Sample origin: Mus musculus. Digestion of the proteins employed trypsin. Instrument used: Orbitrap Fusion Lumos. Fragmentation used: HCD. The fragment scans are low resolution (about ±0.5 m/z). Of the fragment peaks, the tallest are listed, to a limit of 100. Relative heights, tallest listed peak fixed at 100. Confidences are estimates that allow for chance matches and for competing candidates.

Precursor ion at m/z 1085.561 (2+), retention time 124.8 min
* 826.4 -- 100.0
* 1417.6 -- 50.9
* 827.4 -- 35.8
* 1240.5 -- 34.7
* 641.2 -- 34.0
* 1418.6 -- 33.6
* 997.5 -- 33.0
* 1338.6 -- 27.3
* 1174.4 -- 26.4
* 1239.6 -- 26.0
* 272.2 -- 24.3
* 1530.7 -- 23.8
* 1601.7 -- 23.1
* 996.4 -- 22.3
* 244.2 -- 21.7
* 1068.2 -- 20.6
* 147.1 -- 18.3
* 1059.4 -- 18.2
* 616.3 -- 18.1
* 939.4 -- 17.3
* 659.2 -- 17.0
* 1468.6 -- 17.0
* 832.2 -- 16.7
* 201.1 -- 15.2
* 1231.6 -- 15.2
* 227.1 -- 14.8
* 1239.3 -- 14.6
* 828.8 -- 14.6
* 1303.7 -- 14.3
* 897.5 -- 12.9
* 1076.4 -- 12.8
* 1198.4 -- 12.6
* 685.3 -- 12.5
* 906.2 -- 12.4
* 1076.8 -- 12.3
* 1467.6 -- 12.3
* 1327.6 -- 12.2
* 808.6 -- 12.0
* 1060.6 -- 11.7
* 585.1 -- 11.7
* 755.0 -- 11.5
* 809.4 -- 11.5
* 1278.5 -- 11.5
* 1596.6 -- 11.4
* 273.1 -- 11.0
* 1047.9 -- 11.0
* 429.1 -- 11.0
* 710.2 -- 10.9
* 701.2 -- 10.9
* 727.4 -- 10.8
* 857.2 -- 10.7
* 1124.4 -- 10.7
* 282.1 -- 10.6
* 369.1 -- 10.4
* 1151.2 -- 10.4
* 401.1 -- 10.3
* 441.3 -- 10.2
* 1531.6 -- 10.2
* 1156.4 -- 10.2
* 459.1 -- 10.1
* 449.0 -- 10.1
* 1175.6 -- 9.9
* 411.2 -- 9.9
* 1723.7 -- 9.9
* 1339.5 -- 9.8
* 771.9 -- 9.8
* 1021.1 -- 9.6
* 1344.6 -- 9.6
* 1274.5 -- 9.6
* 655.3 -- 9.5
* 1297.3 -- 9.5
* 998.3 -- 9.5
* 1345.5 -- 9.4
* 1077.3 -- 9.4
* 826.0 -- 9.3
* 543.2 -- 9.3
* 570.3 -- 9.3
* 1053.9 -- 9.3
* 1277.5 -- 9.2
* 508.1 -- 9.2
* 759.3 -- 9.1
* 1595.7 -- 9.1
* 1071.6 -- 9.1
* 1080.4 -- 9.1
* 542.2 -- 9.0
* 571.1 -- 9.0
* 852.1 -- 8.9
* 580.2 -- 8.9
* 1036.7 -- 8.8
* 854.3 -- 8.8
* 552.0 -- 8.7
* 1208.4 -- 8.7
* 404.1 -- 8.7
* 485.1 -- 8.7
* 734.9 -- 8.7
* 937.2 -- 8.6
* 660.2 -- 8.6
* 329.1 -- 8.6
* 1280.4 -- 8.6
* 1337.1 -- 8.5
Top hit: LSVFQQEVDQGLPLSQEPR [secure]
Modified residues: none
Formula: C95H152N26O32
Calculated mass: 2169.1066 Da
Intensity explained: 34%
From protein: Centromere protein T (Cenpt, Q3TJM4)
Protein's organism: Mus musculus
Neutral mass: 2169.107 Da
Order taken from the database: L1-S2, V3-F4, P13-L14, S15-Q16, E17-R19
Fragment assignments:
- b2, 201.1
- y2 or a3, 272.2
- b3-H2O, 282.1
- y3, 401.1
- b4-H2O, 429.1
- y5, 616.3
- b6-H2O, 685.3
- y7, 826.4
- y7 iso1, 827.4
- b7, 832.2
- y8, 939.4
- y9, 996.4
- p-H2O++, 1076.4
- y10, 1124.4
- b10-H2O, 1156.4
- b10, 1174.4
- b10 iso1, 1175.6
- b11, 1231.6
- y11, 1239.6
- b12-NH3, 1327.6
- y12, 1338.6
- y12 iso1, 1339.5
- b12, 1344.6
- b12 iso1, 1345.5
- y13, 1467.6
- y14, 1595.7
- y15, 1723.7